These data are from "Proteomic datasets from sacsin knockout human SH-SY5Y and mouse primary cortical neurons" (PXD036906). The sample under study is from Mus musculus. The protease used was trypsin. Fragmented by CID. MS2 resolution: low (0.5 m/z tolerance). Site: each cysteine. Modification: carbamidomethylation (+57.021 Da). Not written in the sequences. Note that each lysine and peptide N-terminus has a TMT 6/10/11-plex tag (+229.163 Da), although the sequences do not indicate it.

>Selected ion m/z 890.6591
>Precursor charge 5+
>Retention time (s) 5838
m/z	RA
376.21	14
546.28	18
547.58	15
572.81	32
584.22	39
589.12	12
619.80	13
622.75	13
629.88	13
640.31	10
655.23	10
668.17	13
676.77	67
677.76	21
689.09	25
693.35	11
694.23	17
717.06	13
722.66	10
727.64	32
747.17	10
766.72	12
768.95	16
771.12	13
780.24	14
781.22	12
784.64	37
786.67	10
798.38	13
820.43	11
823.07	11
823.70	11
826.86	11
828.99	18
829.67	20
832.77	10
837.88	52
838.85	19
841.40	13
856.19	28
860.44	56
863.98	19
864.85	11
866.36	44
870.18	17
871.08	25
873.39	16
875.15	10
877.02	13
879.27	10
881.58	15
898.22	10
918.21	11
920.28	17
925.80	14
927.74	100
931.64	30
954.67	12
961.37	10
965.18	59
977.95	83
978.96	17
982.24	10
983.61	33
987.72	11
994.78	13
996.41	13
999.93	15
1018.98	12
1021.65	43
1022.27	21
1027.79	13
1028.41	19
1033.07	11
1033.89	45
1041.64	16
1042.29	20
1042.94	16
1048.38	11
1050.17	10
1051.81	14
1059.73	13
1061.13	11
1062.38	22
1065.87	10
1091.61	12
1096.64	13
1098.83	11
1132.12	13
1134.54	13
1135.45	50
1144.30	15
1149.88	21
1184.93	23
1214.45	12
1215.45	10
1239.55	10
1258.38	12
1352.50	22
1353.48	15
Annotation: 572.81 (y10 2+); 584.22 (b4); 589.12 (y5); 881.58 (b7); 927.74 (y16 2+); 977.95 (y17 2+); 1041.64 (b19 2+); 1135.45 (y19 2+)
Ranking: {"SAPVPVTTQQNPPGAPPNVVWQTPLAWQNPSGWQNQTAR": "good"}
Calculated mass: 4448.2617 Da
Error: -0.6 ppm
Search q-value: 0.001
Taxon: Mus musculus
Measured neutral mass: 4448.259 Da